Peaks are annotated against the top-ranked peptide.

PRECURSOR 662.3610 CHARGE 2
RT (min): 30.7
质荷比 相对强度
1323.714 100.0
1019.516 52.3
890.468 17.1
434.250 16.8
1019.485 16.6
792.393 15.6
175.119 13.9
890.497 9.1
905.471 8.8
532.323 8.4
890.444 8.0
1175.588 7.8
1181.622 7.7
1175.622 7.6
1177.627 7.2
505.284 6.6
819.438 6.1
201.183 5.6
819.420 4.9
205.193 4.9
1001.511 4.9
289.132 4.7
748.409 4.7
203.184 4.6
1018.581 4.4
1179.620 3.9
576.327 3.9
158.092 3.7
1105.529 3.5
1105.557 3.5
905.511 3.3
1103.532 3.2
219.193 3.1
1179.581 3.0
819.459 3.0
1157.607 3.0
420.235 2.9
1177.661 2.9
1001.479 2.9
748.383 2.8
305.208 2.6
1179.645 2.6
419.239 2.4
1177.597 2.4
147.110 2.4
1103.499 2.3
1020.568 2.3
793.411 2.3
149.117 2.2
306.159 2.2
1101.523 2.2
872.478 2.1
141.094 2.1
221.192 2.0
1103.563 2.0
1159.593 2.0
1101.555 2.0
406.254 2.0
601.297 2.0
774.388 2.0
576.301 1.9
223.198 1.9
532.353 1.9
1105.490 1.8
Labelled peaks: y(1) +R at 175.119, y(2) +M at 306.159, y(3) +L at 419.239, y(4) +L at 532.323, y(6) +SE at 748.409, y(7) +A at 819.438, y(8) +A at 890.468, b(1) +[+304.2054]-E at 434.250, b(2) +A at 505.284, b(3) +A at 576.327, b(5) +SE at 792.393, b(6) +L at 905.471, b(7) +L at 1018.581, y(1)-NH3 at 158.092, y(2)-NH3 at 289.132, y(8)-H2O at 872.478, b(5)-H2O at 774.388, a(1) at 406.254, parent at 1323.714, tag ion at 305.208
Peptide matches: {"[+304.2054]-EAASELLMR": "firm"}
Mods: an iTRAQ 8-plex tag on the N-terminus
Monoisotopic mass: 1322.7171 Da
Precursor mass error: -7.3 ppm
Bonds covered: 7 of 8
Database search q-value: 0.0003
Source protein: Spectrin beta chain (SPTBN1, A0ABI7VQT8)
Position in protein: 1262-1270
Protein's organism: Felis catus
Measured neutral mass: 1322.707 Da
Residues the ladder does not order: S4-E5

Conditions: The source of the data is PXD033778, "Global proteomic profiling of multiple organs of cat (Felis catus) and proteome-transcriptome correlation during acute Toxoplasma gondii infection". Source organism: Felis catus. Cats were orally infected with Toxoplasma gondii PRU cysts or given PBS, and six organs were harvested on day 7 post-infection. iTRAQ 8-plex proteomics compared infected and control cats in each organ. The digesting enzyme was trypsin. What were the spectra measured on? TripleTOF 5600.